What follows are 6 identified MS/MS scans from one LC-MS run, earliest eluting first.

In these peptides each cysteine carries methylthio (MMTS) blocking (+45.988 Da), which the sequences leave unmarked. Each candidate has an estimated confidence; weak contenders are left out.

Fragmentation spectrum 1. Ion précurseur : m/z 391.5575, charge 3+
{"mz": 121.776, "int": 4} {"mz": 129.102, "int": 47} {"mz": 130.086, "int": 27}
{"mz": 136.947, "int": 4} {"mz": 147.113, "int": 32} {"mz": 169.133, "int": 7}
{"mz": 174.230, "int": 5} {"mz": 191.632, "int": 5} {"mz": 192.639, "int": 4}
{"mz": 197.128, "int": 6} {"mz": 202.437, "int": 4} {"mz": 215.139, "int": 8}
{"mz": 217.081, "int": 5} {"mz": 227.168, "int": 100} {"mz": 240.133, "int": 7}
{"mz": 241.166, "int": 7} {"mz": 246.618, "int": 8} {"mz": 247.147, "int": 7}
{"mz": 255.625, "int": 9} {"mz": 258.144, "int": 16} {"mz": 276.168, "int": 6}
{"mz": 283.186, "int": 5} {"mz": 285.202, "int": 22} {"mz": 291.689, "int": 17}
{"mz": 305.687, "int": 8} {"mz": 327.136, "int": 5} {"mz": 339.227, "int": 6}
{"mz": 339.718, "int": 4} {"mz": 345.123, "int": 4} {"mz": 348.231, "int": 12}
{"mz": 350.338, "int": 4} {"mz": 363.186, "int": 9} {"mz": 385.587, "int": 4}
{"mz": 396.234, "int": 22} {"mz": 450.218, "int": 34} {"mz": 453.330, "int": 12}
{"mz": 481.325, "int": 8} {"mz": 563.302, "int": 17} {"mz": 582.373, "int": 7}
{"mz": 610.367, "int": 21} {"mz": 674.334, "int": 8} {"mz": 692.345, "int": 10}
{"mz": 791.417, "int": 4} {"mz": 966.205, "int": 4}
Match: RKPVEISSEK - 99%
Molecular formula: C50H89N15O17; Monoisotopic mass: 1171.6561 Da; Matched intensity: 55%; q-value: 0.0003
Peaks accounted for:
mz,ion
147.113,y1
363.186,y3
450.218,y4
563.302,y5
692.345,y6
791.417,y7
285.202,b2
191.632,b3++
481.325,b4
241.166,b4++
610.367,b5
305.687,b5++
129.102,y1-H2O
130.086,y1-NH3
258.144,y2-H2O
674.334,y6-H2O
453.330,a4
582.373,a5
169.133,internal PV-CO
197.128,internal PV
217.081,internal SE

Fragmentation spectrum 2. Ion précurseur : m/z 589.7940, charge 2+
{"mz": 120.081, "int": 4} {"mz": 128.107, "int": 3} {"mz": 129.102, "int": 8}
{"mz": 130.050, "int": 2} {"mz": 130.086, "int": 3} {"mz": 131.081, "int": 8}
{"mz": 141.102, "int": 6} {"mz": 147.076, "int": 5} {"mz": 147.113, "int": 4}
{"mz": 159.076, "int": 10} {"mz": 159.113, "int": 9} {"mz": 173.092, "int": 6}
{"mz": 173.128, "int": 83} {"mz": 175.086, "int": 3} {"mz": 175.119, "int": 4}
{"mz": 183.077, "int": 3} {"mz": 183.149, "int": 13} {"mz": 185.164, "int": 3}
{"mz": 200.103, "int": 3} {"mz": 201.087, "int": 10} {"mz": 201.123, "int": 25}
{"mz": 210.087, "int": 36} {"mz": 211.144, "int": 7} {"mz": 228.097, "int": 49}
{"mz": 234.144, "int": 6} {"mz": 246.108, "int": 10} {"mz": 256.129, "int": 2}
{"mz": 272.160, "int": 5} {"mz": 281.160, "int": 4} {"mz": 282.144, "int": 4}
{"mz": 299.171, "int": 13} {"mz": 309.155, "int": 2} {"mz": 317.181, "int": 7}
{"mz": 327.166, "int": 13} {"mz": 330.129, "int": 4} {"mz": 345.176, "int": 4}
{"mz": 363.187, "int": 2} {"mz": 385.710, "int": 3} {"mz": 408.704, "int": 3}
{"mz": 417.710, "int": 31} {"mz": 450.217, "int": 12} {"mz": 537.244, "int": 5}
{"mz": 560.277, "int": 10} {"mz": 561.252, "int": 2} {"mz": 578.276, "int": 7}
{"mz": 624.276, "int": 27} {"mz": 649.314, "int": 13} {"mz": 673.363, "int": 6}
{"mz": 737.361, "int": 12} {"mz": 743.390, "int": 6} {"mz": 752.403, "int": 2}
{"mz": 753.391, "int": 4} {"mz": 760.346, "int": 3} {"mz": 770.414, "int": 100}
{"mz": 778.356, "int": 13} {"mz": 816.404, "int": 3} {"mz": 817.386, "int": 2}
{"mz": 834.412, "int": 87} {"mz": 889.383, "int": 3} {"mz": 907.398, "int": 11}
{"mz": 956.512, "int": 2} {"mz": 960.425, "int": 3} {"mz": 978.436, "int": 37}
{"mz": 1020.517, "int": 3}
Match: ASSVPLSSM[+15.9949]QR - 99%
Molecular formula: C47H83N15O18S; Monoisotopic mass: 1177.5761 Da; Matched intensity: 50%; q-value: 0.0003
Peaks accounted for:
mz,ion
175.119,y1
537.244,y4
624.276,y5
737.361,y6
834.412,y7
417.710,y7++
1020.517,y9
159.076,b2
246.108,b3
345.176,b4
560.277,y5-CH4SO
673.363,y6-CH4SO
770.414,y7-CH4SO
816.404,y7-H2O
817.386,y7-NH3
385.710,y7-CH4SO++
408.704,y7-H2O++
956.512,y9-CH4SO
228.097,b3-H2O
327.166,b4-H2O
131.081,a2
317.181,a4
Probably mixed in: SIAEEAQSESK/2 at m/z 589.78, with y1 147.113, b2 201.123, y2 234.144, b3 272.160, y3 363.187, y4 450.217, y5 578.276, y6 649.314, y7 778.356, y8 907.398, y9 978.436

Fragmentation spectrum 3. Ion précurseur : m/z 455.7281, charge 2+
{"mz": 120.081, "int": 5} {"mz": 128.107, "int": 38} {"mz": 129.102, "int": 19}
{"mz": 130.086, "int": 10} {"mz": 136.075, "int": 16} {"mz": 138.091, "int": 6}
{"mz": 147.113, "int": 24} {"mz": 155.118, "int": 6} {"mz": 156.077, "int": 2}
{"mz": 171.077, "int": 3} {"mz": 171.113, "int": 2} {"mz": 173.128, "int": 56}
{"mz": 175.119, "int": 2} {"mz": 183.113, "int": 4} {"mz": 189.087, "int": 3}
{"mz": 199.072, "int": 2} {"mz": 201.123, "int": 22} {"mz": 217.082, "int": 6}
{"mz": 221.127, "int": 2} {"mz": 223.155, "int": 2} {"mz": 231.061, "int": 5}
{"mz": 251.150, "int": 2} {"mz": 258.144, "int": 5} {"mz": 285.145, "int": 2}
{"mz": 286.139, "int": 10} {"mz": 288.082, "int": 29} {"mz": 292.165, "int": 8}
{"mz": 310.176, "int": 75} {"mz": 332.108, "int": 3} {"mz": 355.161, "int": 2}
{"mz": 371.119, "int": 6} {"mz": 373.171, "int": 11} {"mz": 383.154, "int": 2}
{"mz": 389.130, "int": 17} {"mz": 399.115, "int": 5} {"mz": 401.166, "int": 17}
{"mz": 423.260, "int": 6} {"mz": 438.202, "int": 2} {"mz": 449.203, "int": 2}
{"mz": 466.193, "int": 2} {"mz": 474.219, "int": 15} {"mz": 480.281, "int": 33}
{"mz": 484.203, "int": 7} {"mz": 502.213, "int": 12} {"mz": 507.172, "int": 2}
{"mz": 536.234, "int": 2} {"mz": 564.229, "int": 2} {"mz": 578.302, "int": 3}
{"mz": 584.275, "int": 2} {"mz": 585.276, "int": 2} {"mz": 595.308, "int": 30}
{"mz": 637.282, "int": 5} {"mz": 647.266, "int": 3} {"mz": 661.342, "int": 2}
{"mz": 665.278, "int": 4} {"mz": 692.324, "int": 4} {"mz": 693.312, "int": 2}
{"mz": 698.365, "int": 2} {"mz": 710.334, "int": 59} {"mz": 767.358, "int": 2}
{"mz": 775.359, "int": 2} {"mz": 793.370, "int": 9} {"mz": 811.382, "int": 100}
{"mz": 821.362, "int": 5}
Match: VTDDGLYK - 99%
Molecular formula: C40H63N9O15; Monoisotopic mass: 909.4444 Da; Matched intensity: 77%; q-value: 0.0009
Peaks accounted for:
mz,ion
147.113,y1
310.176,y2
423.260,y3
480.281,y4
595.308,y5
710.334,y6
811.382,y7
201.123,b2
129.102,y1-H2O
130.086,y1-NH3
292.165,y2-H2O
692.324,y6-H2O
693.312,y6-NH3
793.370,y7-H2O
183.113,b2-H2O
173.128,a2
171.113,internal GL
189.087,internal TD-CO
199.072,internal TD-H2O
217.082,internal TD
231.061,internal DD
286.139,internal DGL
288.082,internal DDG
332.108,internal TDD
389.130,internal TDDG
401.166,internal DDGL
449.203,internal DGLY
136.075,Y immonium

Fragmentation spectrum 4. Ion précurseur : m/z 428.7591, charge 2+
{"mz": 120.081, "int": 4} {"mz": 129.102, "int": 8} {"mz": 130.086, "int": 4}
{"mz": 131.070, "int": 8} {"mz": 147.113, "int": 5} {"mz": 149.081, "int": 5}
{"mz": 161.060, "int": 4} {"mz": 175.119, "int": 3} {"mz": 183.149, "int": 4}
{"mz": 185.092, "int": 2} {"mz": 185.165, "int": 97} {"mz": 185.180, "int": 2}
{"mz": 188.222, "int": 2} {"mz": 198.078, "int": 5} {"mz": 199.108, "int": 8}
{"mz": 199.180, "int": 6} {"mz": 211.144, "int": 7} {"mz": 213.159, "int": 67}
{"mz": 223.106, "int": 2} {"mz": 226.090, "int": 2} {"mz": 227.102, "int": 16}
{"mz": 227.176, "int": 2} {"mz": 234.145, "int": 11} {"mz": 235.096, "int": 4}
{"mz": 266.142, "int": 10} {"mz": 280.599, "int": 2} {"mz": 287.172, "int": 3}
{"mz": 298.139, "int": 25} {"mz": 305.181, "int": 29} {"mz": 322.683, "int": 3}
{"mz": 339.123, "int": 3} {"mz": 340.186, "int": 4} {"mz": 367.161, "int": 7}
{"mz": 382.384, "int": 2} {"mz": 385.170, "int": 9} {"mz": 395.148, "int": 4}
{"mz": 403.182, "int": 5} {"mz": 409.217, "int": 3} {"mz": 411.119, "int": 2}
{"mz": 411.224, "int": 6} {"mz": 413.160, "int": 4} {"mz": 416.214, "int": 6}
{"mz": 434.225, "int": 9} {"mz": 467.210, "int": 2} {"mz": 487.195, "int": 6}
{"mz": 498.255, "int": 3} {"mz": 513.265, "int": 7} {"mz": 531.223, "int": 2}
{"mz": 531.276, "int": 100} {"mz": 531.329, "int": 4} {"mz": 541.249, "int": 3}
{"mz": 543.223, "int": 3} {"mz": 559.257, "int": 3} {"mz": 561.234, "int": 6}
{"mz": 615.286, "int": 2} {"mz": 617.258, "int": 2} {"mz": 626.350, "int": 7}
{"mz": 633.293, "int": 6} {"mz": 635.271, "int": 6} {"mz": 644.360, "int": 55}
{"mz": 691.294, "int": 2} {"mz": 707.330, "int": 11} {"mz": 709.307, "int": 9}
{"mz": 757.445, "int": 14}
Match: VLLPEASK - 99%
Molecular formula: C39H69N9O12; Monoisotopic mass: 855.5066 Da; Matched intensity: 78%; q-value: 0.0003
Peaks accounted for:
mz,ion
147.113,y1
234.145,y2
305.181,y3
434.225,y4
531.276,y5
266.142,y5++
644.360,y6
322.683,y6++
757.445,y7
213.159,b2
129.102,y1-H2O
130.086,y1-NH3
287.172,y3-H2O
416.214,y4-H2O
513.265,y5-H2O
626.350,y6-H2O
185.165,a2
183.149,internal LP-CO
199.108,internal PE-CO
199.180,internal LL-CO
211.144,internal LP
227.102,internal PE
227.176,internal LL
298.139,internal PEA
340.186,internal LPE
385.170,internal PEAS
411.224,internal LPEA

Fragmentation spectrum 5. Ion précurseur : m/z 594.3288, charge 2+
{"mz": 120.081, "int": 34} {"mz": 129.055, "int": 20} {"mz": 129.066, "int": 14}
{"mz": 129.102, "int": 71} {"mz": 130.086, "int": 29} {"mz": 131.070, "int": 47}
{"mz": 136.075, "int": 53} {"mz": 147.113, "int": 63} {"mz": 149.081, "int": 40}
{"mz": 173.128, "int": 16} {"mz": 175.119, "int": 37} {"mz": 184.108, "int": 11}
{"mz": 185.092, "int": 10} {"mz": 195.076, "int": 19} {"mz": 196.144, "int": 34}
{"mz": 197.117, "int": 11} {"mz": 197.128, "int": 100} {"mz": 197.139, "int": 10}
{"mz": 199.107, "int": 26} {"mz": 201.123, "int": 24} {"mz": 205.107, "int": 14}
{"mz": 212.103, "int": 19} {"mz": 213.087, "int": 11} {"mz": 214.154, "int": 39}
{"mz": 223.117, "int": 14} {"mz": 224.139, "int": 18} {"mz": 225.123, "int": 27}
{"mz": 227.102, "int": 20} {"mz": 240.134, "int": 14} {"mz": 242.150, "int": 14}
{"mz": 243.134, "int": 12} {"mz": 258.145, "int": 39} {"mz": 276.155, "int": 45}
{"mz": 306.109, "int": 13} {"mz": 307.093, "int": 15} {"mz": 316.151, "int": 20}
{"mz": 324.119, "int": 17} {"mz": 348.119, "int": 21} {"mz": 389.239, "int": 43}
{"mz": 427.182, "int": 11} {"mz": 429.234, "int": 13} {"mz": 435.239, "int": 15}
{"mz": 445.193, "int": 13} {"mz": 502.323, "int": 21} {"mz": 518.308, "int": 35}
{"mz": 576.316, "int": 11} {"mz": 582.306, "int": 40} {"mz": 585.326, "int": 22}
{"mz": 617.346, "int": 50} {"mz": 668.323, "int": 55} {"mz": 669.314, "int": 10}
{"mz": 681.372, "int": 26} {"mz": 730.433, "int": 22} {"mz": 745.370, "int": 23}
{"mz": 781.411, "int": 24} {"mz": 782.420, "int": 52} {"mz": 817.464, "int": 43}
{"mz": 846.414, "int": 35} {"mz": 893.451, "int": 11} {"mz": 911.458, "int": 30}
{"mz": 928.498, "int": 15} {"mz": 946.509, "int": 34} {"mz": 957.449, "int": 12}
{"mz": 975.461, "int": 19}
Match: QLESIDIIEK - 99%
Molecular formula: C52H90N12O19; Monoisotopic mass: 1186.6445 Da; Matched intensity: 42%; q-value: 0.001
Peaks accounted for:
mz,ion
147.113,y1
276.155,y2
389.239,y3
502.323,y4
617.346,y5
730.433,y6
817.464,y7
946.509,y8
242.150,b2
129.102,y1-H2O
130.086,y1-NH3
258.145,y2-H2O
928.498,y8-H2O
224.139,b2-H2O
225.123,b2-NH3
668.323,b6-H2O
669.314,b6-NH3
781.411,b7-H2O
214.154,a2
585.326,prec-H2O++
316.151,internal SID
429.234,internal SIDI
445.193,internal ESID

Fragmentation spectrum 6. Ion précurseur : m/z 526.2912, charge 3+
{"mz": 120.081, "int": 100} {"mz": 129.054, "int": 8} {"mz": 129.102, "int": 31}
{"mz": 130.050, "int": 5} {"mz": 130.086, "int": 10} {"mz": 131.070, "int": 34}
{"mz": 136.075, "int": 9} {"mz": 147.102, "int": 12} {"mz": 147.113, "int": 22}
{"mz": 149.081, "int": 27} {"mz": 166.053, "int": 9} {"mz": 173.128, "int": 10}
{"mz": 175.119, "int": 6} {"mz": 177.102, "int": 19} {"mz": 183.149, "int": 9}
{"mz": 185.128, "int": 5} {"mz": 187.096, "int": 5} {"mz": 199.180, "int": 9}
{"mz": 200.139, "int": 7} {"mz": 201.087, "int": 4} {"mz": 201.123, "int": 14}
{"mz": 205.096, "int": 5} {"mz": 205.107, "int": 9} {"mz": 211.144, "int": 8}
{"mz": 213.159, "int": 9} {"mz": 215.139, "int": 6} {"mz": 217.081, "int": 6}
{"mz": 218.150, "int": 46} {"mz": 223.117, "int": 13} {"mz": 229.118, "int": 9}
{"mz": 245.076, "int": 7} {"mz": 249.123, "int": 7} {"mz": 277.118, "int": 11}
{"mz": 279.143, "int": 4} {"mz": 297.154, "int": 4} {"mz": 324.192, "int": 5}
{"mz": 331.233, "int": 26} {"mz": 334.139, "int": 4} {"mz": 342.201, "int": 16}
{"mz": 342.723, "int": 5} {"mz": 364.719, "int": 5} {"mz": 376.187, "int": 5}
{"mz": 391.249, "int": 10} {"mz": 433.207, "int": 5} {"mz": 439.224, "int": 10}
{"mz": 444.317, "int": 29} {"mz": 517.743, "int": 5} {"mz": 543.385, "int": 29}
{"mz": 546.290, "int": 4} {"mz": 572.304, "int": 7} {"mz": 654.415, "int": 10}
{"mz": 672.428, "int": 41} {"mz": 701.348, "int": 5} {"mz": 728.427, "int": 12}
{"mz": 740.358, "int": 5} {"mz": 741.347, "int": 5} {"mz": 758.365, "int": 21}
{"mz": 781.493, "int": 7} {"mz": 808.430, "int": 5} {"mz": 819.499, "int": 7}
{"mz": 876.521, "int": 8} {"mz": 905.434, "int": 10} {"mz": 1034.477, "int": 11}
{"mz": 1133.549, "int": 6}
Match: KKAEDEGFEVLIAK - 99%
Molecular formula: C71H117N17O23; Monoisotopic mass: 1575.8508 Da; Matched intensity: 70%; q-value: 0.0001
Peaks accounted for:
mz,ion
147.113,y1
218.150,y2
331.233,y3
444.317,y4
543.385,y5
672.428,y6
819.499,y7
876.521,y8
129.102,b2++
572.304,b5
701.348,b6
758.365,b7
905.434,b8
1034.477,b9
517.743,b9++
1133.549,b10
130.086,y1-NH3
200.139,y2-H2O
201.123,y2-NH3
654.415,y6-H2O
740.358,b7-H2O
741.347,b7-NH3
177.102,internal GF-CO
185.128,internal IA
201.087,internal AE
205.096,internal GF
213.159,internal VL
217.081,internal ED-CO
229.118,internal EV
245.076,internal ED
249.123,internal FE-CO
277.118,internal FE
324.192,internal EVL-H2O
334.139,internal EGF
342.201,internal EVL
376.187,internal FEV
433.207,internal GFEV
120.081,F immonium

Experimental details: organism=Marchantia polymorpha. The digestion used trypsin. Acquisition details: instrument Orbitrap Exploris 480, fragmentation HCD.